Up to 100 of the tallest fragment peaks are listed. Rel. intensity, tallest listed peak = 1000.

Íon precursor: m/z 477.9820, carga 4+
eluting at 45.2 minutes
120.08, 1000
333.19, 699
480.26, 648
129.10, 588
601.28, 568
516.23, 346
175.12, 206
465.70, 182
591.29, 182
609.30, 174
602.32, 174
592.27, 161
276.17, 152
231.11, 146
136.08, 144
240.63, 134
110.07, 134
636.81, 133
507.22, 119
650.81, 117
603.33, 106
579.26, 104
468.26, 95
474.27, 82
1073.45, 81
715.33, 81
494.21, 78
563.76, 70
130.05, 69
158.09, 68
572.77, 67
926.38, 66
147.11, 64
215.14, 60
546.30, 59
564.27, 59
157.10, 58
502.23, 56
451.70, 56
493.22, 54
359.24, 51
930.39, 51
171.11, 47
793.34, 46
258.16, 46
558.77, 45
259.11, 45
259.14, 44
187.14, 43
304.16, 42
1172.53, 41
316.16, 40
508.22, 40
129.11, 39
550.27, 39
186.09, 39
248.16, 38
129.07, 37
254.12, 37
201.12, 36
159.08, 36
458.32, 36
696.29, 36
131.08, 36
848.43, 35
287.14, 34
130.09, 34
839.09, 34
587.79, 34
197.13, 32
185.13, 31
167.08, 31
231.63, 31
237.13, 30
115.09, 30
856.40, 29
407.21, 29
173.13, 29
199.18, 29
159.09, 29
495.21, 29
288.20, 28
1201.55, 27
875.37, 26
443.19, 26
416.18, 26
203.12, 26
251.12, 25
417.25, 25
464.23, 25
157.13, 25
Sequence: KFMADCPHTIGVEFGTR, probability 0.99
Molecular formula: C84H129N23O24S2
Precursor mass error: -1.7 ppm
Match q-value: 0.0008
Residues the ladder does not order: K1-F2, A4-C6, G15-T16
Fragment annotation:
120.08  imm. F
333.19  y3
480.26  y4
129.10  GV-CO internal
601.28  b11(2+)
516.23  b9(2+)
175.12  y1
465.70  b8(2+)
591.29  y5-H2O
609.30  y5
592.27  y5-NH3
276.17  b2
231.11  b4-NH3(2+)
240.63  y4(2+)
110.07  imm. H
507.22  b9-H2O(2+)
650.81  b12(2+)
715.33  b13(2+)
563.76  b10-H2O(2+)
158.09  y1-NH3
572.77  b10(2+)
215.14  TI internal
157.10  GV internal
930.39  b8
171.11  IG internal
793.34  b7
258.16  b2-H2O
259.14  b2-NH3
187.14  TI-CO internal
316.16  y3-NH3
129.11  imm. R
159.08  GT internal
696.29  b6
131.08  GT-CO internal
197.13  TI-H2O internal
231.63  y4-H2O(2+)
407.21  b3
1201.55  b11

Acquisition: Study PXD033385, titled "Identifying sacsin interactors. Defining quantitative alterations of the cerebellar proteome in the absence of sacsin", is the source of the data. The study's record names Homo sapiens and Mus musculus. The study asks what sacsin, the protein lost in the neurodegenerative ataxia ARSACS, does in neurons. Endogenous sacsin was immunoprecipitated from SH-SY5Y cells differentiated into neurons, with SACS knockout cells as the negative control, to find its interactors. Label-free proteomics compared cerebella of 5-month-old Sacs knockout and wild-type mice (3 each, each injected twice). Digestion protease: trypsin. Ion dissociation was performed by HCD.